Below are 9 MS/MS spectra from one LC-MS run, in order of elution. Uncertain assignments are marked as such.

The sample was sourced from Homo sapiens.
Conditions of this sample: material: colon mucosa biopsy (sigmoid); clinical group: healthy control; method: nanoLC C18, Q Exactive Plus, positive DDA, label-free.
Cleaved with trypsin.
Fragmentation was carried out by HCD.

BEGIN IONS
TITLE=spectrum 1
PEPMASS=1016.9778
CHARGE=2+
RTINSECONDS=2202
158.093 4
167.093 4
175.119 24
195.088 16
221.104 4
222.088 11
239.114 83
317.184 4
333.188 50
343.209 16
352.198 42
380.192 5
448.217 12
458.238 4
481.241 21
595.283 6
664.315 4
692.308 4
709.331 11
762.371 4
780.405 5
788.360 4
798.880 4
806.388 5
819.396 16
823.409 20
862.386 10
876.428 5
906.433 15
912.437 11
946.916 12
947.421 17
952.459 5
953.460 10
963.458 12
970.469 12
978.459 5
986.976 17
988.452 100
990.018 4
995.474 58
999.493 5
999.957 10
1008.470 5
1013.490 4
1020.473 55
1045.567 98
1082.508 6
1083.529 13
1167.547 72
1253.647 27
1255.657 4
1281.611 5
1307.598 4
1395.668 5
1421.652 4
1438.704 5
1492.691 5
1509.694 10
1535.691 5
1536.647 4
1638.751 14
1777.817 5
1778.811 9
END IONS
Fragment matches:
175.119,y1
333.188,y3
448.217,y4
762.371,y7
819.396,y8
906.433,y9
963.458,y10
1020.473,y11
1167.547,y12
239.114,b2
352.198,b3
481.241,b4
595.283,b5
709.331,b6
1013.490,b8
158.093,y1-17
1307.598,y13-17
1421.652,y14-17
1535.691,y15-17
1777.817,y17-17
221.104,b2-18
692.308,b6-17
995.474,b8-18
1008.470,parent-17^2
380.192,HLE internal
1778.811,y17-17 M+1
Candidate: THLENNR(cit)FGGSGSQVDSAR (likely, 80%); alternatively THLENN(deam)RFGGSGSQVDSAR (unlikely, 20%)

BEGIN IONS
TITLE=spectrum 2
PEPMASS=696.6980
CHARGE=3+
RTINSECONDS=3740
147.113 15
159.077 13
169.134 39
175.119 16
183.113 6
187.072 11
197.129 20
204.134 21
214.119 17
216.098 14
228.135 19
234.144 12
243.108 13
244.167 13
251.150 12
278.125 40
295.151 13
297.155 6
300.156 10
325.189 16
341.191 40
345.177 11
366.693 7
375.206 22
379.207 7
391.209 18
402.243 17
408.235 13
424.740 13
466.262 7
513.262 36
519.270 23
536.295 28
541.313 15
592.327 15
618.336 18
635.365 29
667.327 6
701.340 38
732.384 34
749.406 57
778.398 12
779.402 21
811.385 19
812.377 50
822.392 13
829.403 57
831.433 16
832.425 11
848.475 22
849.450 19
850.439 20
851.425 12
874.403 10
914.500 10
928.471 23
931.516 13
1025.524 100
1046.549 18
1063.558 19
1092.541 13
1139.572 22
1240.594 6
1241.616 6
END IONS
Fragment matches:
147.113,y1
204.134,y2
341.191,y3
541.313,y5
701.340,y6
829.403,y7
928.471,y8
1025.524,y9
513.262,y9^2
1139.572,y10
1240.594,y11
295.151,b2
408.235,b3
536.295,b4
635.365,b5
749.406,b6
375.206,b6^2
848.475,b7
424.740,b7^2
1063.558,b9
811.385,y7-18
812.377,y7-17
832.425,y15-17^2
278.125,b2-17
391.209,b3-17
519.270,b4-17
618.336,b5-17
732.384,b6-17
366.693,b6-17^2
831.433,b7-17
931.516,b8-18
466.262,b8-18^2
1046.549,b9-17
169.134,PV-28 internal
197.129,PV internal
214.119,VN internal
216.098,TN internal
228.135,QV internal
251.150,HL internal
325.189,PVQ internal
379.207,HLQ internal
Candidate: R(cit)HLQVNVTNPVQC(cam)SLHGK (probable, 95%); alternatively RHLQ(deam)VNVTNPVQC(cam)SLHGK (unlikely, 5%)
Chemical formula: C88H146N30O27S
Monoisotopic mass: 2087.0694 Da
Mass error: +1.3 ppm

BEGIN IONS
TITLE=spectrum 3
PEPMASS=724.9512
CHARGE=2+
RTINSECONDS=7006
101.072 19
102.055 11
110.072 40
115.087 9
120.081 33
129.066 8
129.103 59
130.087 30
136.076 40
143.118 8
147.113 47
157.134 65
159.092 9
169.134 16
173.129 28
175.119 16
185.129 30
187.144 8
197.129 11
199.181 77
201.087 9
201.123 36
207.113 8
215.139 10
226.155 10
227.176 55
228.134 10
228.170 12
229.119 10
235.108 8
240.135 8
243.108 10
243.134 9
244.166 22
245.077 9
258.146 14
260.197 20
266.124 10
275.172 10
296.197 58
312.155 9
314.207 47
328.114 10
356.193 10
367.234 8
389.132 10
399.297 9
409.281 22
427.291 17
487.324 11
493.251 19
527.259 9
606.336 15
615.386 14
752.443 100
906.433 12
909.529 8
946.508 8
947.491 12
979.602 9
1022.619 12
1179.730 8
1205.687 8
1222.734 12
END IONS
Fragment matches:
147.113,y1
260.197,y2
487.324,y4
615.386,y5
752.443,y6
909.529,y7
1022.619,y8
1222.734,y10
227.176,b2
314.207,b3
427.291,b4
129.103,y1-18
130.087,y1-17
296.197,b3-18
409.281,b4-18
199.181,a2
399.297,a4
173.129,LS-28 internal
201.123,LS internal
228.134,NL internal
243.108,QN internal
266.124,HQ internal
356.193,QNL internal
493.251,HQNL internal
101.072,immonium Q
110.072,immonium H
Candidate: ILSILR(cit)HQNLLK (likely, 65%); alternatively ILSILRHQ(deam)NLLK (unlikely, 35%)

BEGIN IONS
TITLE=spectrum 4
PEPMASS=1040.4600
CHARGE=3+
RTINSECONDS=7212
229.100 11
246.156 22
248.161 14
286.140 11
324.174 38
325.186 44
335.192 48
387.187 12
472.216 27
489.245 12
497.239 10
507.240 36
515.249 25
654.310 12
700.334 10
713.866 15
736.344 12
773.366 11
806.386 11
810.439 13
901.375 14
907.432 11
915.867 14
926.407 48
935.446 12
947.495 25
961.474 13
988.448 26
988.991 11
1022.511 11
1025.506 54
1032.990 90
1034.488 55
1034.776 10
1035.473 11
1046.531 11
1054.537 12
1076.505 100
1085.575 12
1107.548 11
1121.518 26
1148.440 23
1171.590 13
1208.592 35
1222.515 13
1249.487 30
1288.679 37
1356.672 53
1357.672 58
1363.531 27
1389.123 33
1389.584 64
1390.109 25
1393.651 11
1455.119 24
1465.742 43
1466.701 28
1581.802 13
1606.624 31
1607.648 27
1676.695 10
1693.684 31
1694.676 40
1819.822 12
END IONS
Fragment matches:
248.161,y2
335.192,y3
507.240,y5
654.310,y6
901.375,y8
1148.440,y10
1249.487,y11
1363.531,y12
1606.624,y14
1693.684,y15
915.867,y16^2
1389.584,y24^2
1455.119,y25^2
713.866,b12^2
324.174,b3-18
1034.776,parent-17^3
1694.676,y15 M+1
Candidate: LPMPN(deam)LKDELHHSGWNTC(cam)SSC(cam)FGDSTK (probable, 95%)
Chemical formula: C132H199N37O45S3
Monoisotopic mass: 3118.3583 Da
Mass error: -0.0 ppm

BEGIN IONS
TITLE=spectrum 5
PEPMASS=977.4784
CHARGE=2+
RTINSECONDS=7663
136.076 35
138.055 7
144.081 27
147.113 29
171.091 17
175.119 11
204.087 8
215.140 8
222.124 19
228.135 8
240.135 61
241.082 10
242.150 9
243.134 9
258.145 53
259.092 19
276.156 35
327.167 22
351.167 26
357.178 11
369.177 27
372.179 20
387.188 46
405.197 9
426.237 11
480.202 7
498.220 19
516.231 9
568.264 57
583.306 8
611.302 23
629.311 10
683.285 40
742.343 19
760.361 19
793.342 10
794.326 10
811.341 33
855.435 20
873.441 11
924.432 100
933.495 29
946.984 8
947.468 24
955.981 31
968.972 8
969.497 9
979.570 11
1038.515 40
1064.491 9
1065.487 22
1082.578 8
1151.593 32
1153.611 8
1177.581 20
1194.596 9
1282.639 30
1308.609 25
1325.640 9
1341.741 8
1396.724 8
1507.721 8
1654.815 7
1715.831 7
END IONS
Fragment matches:
147.113,y1
276.156,y2
405.197,y3
568.264,y4
683.285,y5
811.341,y6
924.432,y7
1194.596,y9
1325.640,y10
258.145,b2
387.188,b3
516.231,b4
629.311,b5
760.361,b6
873.441,b7
793.342,y6-18
794.326,y6-17
1064.491,y8-17
1177.581,y9-17
1308.609,y10-17
240.135,b2-18
369.177,b3-18
498.220,b4-18
611.302,b5-18
742.343,b6-18
855.435,b7-18
968.972,parent-17^2
215.140,EL-28 internal
241.082,EE-18 internal
242.150,LQ internal
243.134,EL internal
259.092,EE internal
357.178,LQD internal
372.179,EEL internal
136.076,immonium Y
Candidate: EKEELMLR(cit)LQDYEEK (confident, 99%)
Chemical formula: C84H136N20O31S
Monoisotopic mass: 1952.9401 Da
Mass error: +1.1 ppm

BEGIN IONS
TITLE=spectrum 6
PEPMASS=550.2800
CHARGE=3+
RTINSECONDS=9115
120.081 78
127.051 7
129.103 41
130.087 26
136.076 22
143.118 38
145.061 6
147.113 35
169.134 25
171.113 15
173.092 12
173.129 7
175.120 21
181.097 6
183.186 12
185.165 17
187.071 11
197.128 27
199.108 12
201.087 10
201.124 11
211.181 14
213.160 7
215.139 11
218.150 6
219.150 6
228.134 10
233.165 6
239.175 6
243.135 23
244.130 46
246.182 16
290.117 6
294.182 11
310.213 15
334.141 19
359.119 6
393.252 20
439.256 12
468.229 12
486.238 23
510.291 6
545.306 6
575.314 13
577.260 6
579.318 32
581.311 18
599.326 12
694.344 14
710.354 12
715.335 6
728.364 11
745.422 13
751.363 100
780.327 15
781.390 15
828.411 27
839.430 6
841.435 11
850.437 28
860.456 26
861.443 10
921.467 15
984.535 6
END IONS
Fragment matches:
147.113,y1
246.182,y2
393.252,y3
197.128,y3^2
579.318,y5
694.344,y6
751.363,y7
850.437,y8
921.467,y9
290.117,b3
486.238,b5
599.326,b6
728.364,b7
129.103,y1-18
130.087,y1-17
468.229,b5-18
581.311,b6-18
710.354,b7-18
781.390,b8-18
143.118,AV-28 internal
171.113,AV internal
173.092,EA-28 internal
181.097,TP-18 internal
185.165,VL-28 internal
187.071,GE internal
199.108,TP internal
201.087,EA internal
213.160,VL internal
215.139,LE-28 internal
228.134,AVG internal
243.135,LE internal
310.213,PVL internal
334.141,GEF internal
359.119,GDGE internal
439.256,PVLE internal
510.291,PVLEA internal
120.081,immonium F
Candidate: MGTPVLEAVGDGEFVK (confident, 99%)
Chemical formula: C73H117N17O24S
Monoisotopic mass: 1647.8178 Da
Mass error: +0.2 ppm

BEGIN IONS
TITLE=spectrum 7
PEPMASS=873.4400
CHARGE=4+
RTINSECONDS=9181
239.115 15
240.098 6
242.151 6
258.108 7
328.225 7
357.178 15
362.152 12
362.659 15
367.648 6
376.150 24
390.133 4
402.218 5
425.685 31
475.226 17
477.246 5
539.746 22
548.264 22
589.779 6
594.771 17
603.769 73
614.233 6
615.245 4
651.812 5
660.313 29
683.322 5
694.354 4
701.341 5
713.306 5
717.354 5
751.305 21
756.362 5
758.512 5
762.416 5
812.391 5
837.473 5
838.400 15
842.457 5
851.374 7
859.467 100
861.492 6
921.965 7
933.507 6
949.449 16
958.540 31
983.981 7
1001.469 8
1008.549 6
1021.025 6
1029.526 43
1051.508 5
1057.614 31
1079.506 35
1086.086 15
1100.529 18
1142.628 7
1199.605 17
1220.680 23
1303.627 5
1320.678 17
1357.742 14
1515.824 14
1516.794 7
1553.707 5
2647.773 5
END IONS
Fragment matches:
477.246,y4
762.416,y7
859.467,y8
958.540,y9
1057.614,y10
1220.680,y11
1357.742,y12
1515.824,y14
1029.526,y19^2
1086.086,y20^2
1142.628,y21^2
1320.678,y24^2
239.115,b2
614.233,b5
751.305,b6
376.150,b6^2
425.685,b7^2
949.449,b8
475.226,b8^2
539.746,b9^2
603.769,b10^2
660.313,b11^2
842.457,y8-17
921.965,y17-17^2
1021.025,y19-17^2
594.771,b10-18^2
651.812,b11-17^2
756.362,b13-18^2
240.098,EQ-18 internal
242.151,QL internal
258.108,EQ internal
357.178,VEQ internal
Candidate: HTTC(cam)NHVVEQLLPTSAWGTHYVVPTLASQSR at M+1 (probable, 90%)
Chemical formula: C153H237N45O47S
Monoisotopic mass: 3488.7259 Da

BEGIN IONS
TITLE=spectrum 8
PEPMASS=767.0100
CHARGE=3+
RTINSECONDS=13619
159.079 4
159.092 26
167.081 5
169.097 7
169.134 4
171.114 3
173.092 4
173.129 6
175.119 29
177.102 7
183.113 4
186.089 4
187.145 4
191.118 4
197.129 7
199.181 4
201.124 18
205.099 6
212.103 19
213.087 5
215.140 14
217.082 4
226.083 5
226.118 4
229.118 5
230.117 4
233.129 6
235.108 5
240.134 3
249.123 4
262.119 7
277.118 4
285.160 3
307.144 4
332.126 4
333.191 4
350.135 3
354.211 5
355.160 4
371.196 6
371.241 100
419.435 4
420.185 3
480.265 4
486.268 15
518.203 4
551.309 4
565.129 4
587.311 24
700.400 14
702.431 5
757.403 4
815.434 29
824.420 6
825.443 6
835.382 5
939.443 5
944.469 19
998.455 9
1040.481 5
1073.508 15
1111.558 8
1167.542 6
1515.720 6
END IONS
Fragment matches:
175.119,y1
371.241,y3
486.268,y4
587.311,y5
700.400,y6
815.434,y7
944.469,y8
1073.508,y9
159.079,b2
230.117,b3
354.211,y3-17
285.160,y5-18^2
212.103,b3-18
169.134,PV-28 internal
186.089,NA internal
187.145,LT-28 internal
197.129,PV internal
201.124,DL-28 internal
213.087,DP internal
215.140,LT internal
217.082,TD internal
229.118,DL internal
249.123,FE-28 internal
277.118,FE internal
332.126,FN(deam)S-18 internal
350.135,FN(deam)S internal
159.092,immonium W
Candidate: ASAFN(deam)SWFENAEEDLTDPVR (possible, 60%); alternatively ASAFNSWFEN(deam)AEEDLTDPVR (unlikely, 35%)

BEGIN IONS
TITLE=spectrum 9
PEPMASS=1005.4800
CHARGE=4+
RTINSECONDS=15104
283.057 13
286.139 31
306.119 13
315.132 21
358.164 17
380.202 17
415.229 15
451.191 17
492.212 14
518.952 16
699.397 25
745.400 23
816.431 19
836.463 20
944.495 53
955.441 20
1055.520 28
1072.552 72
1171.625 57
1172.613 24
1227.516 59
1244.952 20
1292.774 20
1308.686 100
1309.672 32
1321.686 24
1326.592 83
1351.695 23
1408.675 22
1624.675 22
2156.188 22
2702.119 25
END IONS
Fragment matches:
745.400,y6
816.431,y7
944.495,y8
1072.552,y9
1171.625,y10
1308.686,y11
1244.952,y33^3
286.139,b3
1227.516,b11
1326.592,b12
1055.520,y9-17
315.132,EQG internal
Candidate: DLGMMIHEQGDVIDSIEANVENAEVHVQQANQQLSR at M+1 (unlikely, 30%); alternatively DLGMMIHEQGDVIDSIEAN(deam)VENAEVHVQQANQQLSR (unlikely, 30%); alternatively DLGMMIHEQGDVIDSIEANVEN(deam)AEVHVQQANQQLSR (unlikely, 30%)